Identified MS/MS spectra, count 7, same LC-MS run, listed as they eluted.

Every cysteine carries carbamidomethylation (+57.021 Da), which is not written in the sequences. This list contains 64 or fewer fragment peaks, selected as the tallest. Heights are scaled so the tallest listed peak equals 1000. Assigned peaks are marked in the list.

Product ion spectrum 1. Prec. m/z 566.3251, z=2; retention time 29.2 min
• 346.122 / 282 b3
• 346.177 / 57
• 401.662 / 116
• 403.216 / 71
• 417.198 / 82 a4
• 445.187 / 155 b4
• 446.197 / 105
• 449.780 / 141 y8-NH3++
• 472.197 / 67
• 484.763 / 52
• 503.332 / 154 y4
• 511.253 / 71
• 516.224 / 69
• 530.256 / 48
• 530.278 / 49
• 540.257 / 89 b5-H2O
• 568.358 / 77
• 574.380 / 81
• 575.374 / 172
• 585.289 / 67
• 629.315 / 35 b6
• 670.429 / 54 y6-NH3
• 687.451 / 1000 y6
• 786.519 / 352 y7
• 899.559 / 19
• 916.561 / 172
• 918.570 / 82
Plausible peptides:
- TDEVIASLKR	very likely, 90%
Calculated monoisotopic mass: 1130.6295 Da; Explained intensity: 63%

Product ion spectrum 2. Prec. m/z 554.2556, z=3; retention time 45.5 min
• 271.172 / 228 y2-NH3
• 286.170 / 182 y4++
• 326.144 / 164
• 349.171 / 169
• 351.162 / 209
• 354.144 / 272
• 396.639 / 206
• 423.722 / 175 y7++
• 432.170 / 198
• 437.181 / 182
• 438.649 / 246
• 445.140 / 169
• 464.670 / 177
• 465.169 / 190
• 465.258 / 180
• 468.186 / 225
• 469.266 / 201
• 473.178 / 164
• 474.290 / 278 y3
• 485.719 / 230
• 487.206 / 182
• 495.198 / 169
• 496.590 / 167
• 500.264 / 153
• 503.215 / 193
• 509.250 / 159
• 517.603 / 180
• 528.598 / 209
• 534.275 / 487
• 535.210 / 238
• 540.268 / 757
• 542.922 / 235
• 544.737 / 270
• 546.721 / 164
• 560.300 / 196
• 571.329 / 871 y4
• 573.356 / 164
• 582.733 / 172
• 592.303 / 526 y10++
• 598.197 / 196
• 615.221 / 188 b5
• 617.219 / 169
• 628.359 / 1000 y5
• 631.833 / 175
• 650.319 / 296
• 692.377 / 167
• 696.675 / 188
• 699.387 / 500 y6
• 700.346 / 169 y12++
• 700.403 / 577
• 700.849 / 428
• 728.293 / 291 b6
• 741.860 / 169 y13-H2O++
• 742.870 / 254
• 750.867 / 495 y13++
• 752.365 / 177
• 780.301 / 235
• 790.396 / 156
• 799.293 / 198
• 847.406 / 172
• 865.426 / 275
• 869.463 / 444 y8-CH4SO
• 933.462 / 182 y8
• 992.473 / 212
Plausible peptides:
- CTTDHISM[+15.9949]AGPWLR	near certain, 99%
Calculated monoisotopic mass: 1659.7497 Da; Explained intensity: 34%

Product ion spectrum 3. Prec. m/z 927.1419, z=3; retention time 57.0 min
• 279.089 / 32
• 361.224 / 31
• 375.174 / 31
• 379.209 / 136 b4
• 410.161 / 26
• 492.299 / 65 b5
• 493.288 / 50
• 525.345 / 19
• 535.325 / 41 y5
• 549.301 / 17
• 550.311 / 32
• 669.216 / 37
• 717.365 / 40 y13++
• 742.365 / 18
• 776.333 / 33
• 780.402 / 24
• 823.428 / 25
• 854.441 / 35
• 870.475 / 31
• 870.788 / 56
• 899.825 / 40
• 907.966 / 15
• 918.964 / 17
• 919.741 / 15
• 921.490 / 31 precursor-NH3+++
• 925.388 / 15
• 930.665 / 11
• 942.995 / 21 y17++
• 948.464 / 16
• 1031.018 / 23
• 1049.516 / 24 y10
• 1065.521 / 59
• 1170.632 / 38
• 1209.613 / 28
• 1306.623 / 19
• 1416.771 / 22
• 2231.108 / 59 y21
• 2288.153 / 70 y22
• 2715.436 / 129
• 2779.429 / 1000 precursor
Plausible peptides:
- GIHAIGGM[+15.9949]AAQIPIRNNEEANAVAFAK	very likely, 90%
Calculated monoisotopic mass: 2778.4235 Da; Explained intensity: 61%

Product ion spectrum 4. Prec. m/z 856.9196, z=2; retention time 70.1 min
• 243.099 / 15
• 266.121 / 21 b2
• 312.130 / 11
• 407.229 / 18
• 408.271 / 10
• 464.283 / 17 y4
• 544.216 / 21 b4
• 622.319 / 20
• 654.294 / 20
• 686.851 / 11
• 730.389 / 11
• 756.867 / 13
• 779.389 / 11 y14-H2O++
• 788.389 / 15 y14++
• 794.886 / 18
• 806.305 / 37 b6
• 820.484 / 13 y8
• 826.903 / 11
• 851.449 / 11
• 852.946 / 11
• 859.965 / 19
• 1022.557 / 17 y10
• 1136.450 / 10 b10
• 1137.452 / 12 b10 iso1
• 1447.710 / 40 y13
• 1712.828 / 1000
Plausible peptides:
- HQYDFDSATAIGFLK	very likely, 90%
Calculated monoisotopic mass: 1711.8206 Da; Explained intensity: 15%

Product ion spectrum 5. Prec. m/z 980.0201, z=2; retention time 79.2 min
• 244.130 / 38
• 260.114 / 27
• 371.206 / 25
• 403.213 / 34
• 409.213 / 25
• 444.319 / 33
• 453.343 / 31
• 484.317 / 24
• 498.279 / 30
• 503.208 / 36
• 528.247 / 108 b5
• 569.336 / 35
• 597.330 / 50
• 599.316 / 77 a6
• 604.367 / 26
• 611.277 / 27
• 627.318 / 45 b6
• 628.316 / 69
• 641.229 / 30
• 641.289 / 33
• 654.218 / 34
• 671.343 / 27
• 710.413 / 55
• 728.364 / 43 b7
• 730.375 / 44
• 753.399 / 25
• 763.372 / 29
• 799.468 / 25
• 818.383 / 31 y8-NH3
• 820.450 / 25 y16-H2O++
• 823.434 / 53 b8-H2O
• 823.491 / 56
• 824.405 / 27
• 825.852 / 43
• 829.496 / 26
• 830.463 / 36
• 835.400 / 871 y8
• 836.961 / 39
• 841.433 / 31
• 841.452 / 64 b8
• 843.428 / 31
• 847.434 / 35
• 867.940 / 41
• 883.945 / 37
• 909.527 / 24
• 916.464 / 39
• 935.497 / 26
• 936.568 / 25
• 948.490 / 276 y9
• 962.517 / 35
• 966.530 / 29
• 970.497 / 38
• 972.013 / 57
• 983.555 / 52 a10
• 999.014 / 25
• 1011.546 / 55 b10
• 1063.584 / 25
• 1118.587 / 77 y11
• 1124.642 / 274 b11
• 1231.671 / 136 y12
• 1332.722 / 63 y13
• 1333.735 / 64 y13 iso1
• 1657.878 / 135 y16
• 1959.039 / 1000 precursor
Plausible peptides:
- MGLPEVTLGLIPGYGGTQR	very likely, 90%
Calculated monoisotopic mass: 1958.0295 Da; Explained intensity: 69%

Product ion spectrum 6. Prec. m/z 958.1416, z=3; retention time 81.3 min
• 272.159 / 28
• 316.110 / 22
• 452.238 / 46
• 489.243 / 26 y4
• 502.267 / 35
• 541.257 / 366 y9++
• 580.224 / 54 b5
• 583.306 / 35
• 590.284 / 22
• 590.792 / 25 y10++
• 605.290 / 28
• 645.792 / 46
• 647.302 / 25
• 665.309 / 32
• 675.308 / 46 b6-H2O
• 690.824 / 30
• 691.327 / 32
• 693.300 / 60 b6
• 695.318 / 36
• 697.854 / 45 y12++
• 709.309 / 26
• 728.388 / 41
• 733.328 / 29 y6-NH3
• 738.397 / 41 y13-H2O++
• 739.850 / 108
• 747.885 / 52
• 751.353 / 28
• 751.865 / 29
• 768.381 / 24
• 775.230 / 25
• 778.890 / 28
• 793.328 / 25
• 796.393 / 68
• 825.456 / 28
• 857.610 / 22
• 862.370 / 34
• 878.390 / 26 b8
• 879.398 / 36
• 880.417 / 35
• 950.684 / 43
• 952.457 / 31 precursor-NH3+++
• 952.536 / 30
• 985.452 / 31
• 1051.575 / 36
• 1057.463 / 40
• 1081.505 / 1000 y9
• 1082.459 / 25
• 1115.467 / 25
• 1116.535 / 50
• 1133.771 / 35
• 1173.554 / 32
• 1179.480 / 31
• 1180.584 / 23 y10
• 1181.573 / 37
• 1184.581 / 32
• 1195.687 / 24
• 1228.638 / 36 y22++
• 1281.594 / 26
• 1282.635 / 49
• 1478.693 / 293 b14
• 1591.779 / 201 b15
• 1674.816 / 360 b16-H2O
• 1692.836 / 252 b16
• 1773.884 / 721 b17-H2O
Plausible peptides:
- TAEDYLGQTVTEAVITVPAYFNDAQR	very likely, 90%
Calculated monoisotopic mass: 2871.3927 Da; Explained intensity: 70%

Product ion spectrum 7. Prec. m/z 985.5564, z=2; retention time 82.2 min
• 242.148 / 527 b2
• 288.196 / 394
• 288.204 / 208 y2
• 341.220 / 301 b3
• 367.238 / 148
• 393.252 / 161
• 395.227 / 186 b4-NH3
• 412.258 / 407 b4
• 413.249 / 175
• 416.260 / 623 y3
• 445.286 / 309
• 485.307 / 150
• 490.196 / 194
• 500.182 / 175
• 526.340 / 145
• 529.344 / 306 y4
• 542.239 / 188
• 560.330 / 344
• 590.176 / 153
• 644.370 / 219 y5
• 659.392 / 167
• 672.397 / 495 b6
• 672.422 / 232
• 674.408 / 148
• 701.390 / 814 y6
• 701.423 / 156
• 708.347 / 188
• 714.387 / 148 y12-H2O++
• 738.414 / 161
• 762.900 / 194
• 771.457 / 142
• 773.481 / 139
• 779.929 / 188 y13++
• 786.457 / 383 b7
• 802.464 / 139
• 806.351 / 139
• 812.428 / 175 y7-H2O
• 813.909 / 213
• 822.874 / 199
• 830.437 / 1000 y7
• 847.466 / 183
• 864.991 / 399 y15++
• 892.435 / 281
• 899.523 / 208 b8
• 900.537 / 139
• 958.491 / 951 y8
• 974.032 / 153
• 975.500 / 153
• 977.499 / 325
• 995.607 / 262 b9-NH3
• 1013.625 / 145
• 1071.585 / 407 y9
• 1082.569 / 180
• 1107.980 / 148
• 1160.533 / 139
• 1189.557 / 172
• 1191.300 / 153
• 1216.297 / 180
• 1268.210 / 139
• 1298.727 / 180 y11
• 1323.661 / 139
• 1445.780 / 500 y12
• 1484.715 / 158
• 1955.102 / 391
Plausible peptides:
- IQVALFNILQEGDIQIR	near certain, 99%
Calculated monoisotopic mass: 1969.0997 Da; Explained intensity: 53%

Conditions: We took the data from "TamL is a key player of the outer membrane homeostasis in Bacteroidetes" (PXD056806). Sample origin: Flavobacterium johnsoniae. Sample conditions: medium: CYE medium. Digestion was done with trypsin. Acquisition was done on timsTOF Pro.